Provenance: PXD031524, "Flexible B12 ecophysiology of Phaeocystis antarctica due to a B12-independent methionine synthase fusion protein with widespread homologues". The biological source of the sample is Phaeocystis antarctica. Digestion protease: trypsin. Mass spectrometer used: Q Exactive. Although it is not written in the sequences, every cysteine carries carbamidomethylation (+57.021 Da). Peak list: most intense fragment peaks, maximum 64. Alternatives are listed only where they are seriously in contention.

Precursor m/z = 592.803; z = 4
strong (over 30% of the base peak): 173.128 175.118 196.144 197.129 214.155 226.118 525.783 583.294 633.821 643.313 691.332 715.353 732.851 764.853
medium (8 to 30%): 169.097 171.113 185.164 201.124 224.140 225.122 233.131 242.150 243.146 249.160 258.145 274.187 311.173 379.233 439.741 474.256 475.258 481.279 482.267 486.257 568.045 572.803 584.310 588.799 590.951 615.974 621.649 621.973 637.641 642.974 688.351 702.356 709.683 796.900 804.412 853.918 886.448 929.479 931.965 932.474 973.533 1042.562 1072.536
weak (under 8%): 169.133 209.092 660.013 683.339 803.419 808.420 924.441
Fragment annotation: 175.118 is y1 +R; 439.741 is y7 2+; 475.258 is y8 2+ +A; 525.783 is y9 2+ +T; 583.294 is y10 2+ +D; 633.821 is y11 2+ +T; 691.332 is y12 2+ +D; 764.853 is y13 2+ +M(+15.99); 590.951 is y15 3+ +NK; 642.974 is y17 3+ +GV; 709.683 is y19 3+ +SI; 242.150 is b2 +QL; 932.474 is y8-NH3; 732.851 is y13-CH4SO 2+; 224.140 is b2-H2O; 225.122 is b2-NH3; 311.173 is b3-H2O; 481.279 is b5-H2O; 482.267 is b5-NH3; 214.155 is a2; 171.113 is internal IG; 173.128 is internal LS-CO; 201.124 is internal LS; 226.118 is internal AGP; 243.146 is internal NK; 258.145 is internal SIG; 643.313 is y17 3+ iso1
Peptide call: QLSIGVNKM(+15.99)DTDTAGPYSK(+42.05)ER
Estimated confidence: 80%
Other contenders: another sequence or form [20%]